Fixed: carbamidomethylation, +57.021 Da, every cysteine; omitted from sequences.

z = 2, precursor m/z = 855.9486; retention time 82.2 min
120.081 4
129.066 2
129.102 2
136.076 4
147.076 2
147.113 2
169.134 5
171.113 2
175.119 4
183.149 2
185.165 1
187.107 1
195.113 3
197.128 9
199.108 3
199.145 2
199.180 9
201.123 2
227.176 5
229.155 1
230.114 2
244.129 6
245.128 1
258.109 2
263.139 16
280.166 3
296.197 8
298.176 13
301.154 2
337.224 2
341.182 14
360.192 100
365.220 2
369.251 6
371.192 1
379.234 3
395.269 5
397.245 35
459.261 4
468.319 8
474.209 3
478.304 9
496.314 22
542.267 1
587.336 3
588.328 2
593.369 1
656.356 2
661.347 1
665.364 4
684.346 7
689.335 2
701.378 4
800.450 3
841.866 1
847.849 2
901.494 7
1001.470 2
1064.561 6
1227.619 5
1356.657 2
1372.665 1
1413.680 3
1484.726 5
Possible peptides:
1) LIAGEYYTVNPMAIR - 99%
Mods: none
Precursor error: +0.9 ppm
Explained intensity: 17%
Bond coverage: 10 of 14
Precursor neutral mass: 1709.883 Da
Residues whose order the peaks leave open: P11-I14
Peak assignments: 136.076 [Y immonium], 175.119 [y1], 199.180 [a2], 227.176 [b2], 337.224 [b4-18], 587.336 [y5], 684.346 [y6-17], 701.378 [y6], 800.450 [y7], 901.494 [y8], 1064.561 [y9], 1227.619 [y10], 1356.657 [y11], 1413.680 [y12], 1484.726 [y13]

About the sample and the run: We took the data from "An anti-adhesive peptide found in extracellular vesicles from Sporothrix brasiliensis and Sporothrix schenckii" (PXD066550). The sample was prepared from Sporothrix sp. Proteins were subjected to digestion with trypsin. The mass spectrometer used was Orbitrap Exploris 480, with HCD as the fragmentation method.